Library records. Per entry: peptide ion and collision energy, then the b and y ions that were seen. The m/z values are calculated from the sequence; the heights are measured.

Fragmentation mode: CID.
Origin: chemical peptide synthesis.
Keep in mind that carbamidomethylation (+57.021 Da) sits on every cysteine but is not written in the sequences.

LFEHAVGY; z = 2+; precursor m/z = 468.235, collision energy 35
- 182.081; 30 = y1
- 239.103; 67 = y2
- 261.160; 13 = b2
- 338.171; 4 = y3
- 377.698; 4 = b7^2
- 390.202; 2 = b3
- 409.208; 4 = y4
- 411.693; 6 = y7^2
- 527.261; 4 = b4
- 546.267; 4 = y5
- 598.298; 10 = b5
- 675.310; 38 = y6
- 697.367; 100 = b6
- 754.388; 38 = b7
- 822.378; 10 = y7

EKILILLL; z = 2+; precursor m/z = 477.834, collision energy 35
- 242.660; 6 = b4^2
- 245.186; 72 = y2
- 258.145; 4 = b2
- 355.744; 15 = b6^2
- 358.270; 100 = y3
- 371.229; 8 = b3
- 412.286; 87 = b7^2
- 471.354; 23 = y4
- 484.313; 9 = b4
- 584.438; 8 = y5
- 597.397; 49 = b5
- 697.522; 15 = y6
- 710.481; 38 = b6
- 823.565; 55 = b7
- 825.617; 6 = y7

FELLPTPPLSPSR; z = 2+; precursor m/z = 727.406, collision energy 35
- 277.118; 17 = b2
- 359.204; 2 = y3
- 377.216; 6 = y7^2
- 390.202; 33 = b3
- 427.740; 1 = y8^2
- 446.236; 2 = y4
- 476.267; 10 = y9^2
- 503.286; 23 = b4
- 532.809; 5 = y10^2
- 589.351; 2 = y11^2
- 600.339; 2 = b5
- 653.872; 2 = y12^2
- 656.373; 3 = y6
- 701.387; 8 = b6
- 753.425; 15 = y7
- 854.473; 3 = y8
- 951.526; 100 = y9
- 1008.576; 2 = b9
- 1064.610; 4 = y10
- 1095.609; 1 = b10
- 1177.694; 2 = y11

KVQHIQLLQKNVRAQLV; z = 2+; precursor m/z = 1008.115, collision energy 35
- 356.229; 1 = b3
- 493.288; 12 = b4
- 584.862; 2 = y10^2
- 586.367; 19 = y5
- 606.372; 33 = b5
- 665.901; 1 = b11^2
- 685.436; 20 = y6
- 705.433; 3 = y12^2
- 715.436; 10 = b12^2
- 734.431; 14 = b6
- 761.975; 6 = y13^2
- 793.486; 43 = b13^2
- 799.478; 57 = y7
- 829.005; 16 = b14^2
- 830.504; 43 = y14^2
- 847.515; 22 = b7
- 893.034; 57 = b15^2
- 894.534; 22 = y15^2
- 927.573; 58 = y8
- 944.068; 31 = y16^2
- 949.576; 100 = b16^2
- 960.599; 48 = b8
- 1055.632; 52 = y9
- 1088.657; 28 = b9
- 1168.716; 51 = y10
- 1216.752; 24 = b10
- 1281.800; 57 = y11
- 1330.795; 5 = b11
- 1409.859; 93 = y12
- 1429.864; 18 = b12
- 1522.943; 31 = y13
- 1585.965; 1 = b13
- 1660.002; 15 = y14
- 1788.060; 2 = y15

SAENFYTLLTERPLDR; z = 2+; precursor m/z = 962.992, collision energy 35
- 290.146; 2 = y2
- 402.162; 1 = b4
- 500.283; 26 = y4
- 549.230; 5 = b5
- 607.349; 7 = y10^2
- 656.384; 7 = y5
- 688.880; 7 = y11^2
- 712.294; 7 = b6
- 713.354; 2 = b12^2
- 761.880; 3 = b13^2
- 762.414; 7 = y12^2
- 785.426; 5 = y6
- 813.341; 5 = b7
- 818.422; 5 = b14^2
- 819.436; 49 = y13^2
- 875.936; 3 = b15^2
- 883.957; 5 = y14^2
- 886.474; 3 = y7
- 919.476; 9 = y15^2
- 926.425; 13 = b8
- 999.558; 2 = y8
- 1039.510; 10 = b9
- 1112.642; 2 = y9
- 1140.557; 2 = b10
- 1213.690; 2 = y10
- 1376.753; 1 = y11
- 1425.701; 28 = b12
- 1523.822; 1 = y12
- 1635.838; 3 = b14
- 1750.865; 100 = b15

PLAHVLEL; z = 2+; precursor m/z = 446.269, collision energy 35
- 132.102; 4 = y1
- 211.144; 2 = b2
- 259.658; 2 = b5^2
- 261.145; 6 = y2
- 316.200; 9 = b6^2
- 374.229; 5 = y3
- 380.721; 100 = b7^2
- 419.240; 6 = b4
- 473.297; 2 = y4
- 518.309; 13 = b5
- 631.393; 29 = b6
- 681.393; 5 = y6
- 760.435; 25 = b7
- 794.477; 1 = y7

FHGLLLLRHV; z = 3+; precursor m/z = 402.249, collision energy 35
- 118.086; 2 = y1
- 143.071; 1 = b2^2
- 171.582; 2 = b3^2
- 255.145; 4 = y2
- 262.669; 6 = y4^2
- 284.666; 7 = b5^2
- 285.135; 50 = b2
- 319.211; 10 = y5^2
- 341.208; 2 = b6^2
- 342.156; 4 = b3
- 375.753; 11 = y6^2
- 411.246; 19 = y3
- 432.295; 3 = y7^2
- 455.240; 4 = b4
- 460.806; 100 = y8^2
- 475.800; 8 = b8^2
- 524.330; 37 = y4
- 529.335; 39 = y9^2
- 544.330; 44 = b9^2
- 568.324; 16 = b5
- 637.414; 12 = y5
- 681.408; 5 = b6
- 750.498; 3 = y6
- 950.593; 2 = b8

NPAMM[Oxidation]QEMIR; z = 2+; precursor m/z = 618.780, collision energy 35
- 175.119; 2 = y1
- 212.103; 12 = b2
- 283.140; 14 = b3
- 288.203; 10 = y2
- 338.676; 2 = y5^2
- 412.194; 9 = y6^2
- 414.181; 10 = b4
- 419.243; 16 = y3
- 477.714; 8 = y7^2
- 513.232; 27 = y8^2
- 548.286; 16 = y4
- 561.759; 100 = y9^2
- 676.345; 28 = y5
- 689.275; 5 = b6
- 818.317; 10 = b7
- 823.380; 55 = y6
- 949.358; 9 = b8
- 954.421; 67 = y7
- 1025.458; 19 = y8
- 1062.442; 18 = b9

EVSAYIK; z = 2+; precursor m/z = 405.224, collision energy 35
- 147.113; 18 = y1
- 229.118; 3 = b2
- 247.652; 2 = y4^2
- 260.197; 29 = y2
- 291.168; 9 = y5^2
- 316.150; 2 = b3
- 340.703; 3 = y6^2
- 387.187; 100 = b4
- 423.260; 35 = y3
- 494.297; 13 = y4
- 550.251; 6 = b5
- 581.329; 26 = y5
- 663.335; 11 = b6
- 680.398; 5 = y6

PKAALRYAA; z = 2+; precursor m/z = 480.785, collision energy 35
- 161.092; 5 = y2
- 226.155; 32 = b2
- 240.632; 4 = y4^2
- 297.192; 11 = b3
- 319.211; 2 = b6^2
- 324.155; 2 = y3
- 368.229; 5 = b4
- 400.742; 19 = b7^2
- 432.259; 33 = y8^2
- 436.261; 83 = b8^2
- 593.341; 15 = y5
- 637.414; 3 = b6
- 664.378; 27 = y6
- 735.415; 100 = y7
- 800.478; 6 = b7
- 863.510; 4 = y8
- 871.515; 2 = b8

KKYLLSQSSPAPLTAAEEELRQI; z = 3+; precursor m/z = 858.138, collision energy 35
- 260.160; 3 = y2
- 416.262; 16 = y3
- 518.295; 3 = b9^2
- 529.346; 16 = y4
- 533.345; 3 = b4
- 580.301; 3 = y10^2
- 602.340; 16 = b11^2
- 636.843; 2 = y11^2
- 646.429; 8 = b5
- 650.867; 2 = b12^2
- 658.388; 14 = y5
- 685.370; 20 = y12^2
- 707.409; 27 = b13^2
- 720.888; 3 = y13^2
- 733.461; 5 = b6
- 757.932; 31 = b14^2
- 769.415; 14 = y14^2
- 787.431; 25 = y6
- 793.451; 56 = b15^2
- 812.931; 8 = y15^2
- 828.970; 53 = b16^2
- 893.491; 31 = b17^2
- 916.473; 30 = y7
- 948.551; 3 = b8
- 958.012; 25 = b18^2
- 963.992; 2 = y18^2
- 987.511; 36 = y8
- 1020.534; 3 = y19^2
- 1022.534; 30 = b19^2
- 1035.583; 11 = b9
- 1058.548; 19 = y9
- 1079.076; 34 = b20^2
- 1157.126; 100 = b21^2
- 1158.608; 84 = y21^2
- 1159.595; 23 = y10
- 1203.673; 20 = b11
- 1221.155; 3 = b22^2
- 1222.655; 14 = y22^2
- 1272.679; 3 = y11
- 1369.732; 9 = y12